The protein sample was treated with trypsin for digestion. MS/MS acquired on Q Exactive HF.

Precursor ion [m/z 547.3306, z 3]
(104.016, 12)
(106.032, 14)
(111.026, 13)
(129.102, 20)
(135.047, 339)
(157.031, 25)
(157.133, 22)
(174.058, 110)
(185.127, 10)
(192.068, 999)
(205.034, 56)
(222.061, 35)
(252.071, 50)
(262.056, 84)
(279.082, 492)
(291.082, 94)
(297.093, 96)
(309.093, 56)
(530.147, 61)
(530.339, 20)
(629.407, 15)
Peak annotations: 530.339 = y4 | 629.407 = y5 +V | 185.127 = b2 +AL | 129.102 = y1-H2O | 157.133 = a2
Possible identities:
  ALLLKEDDIVINRK, probability 60%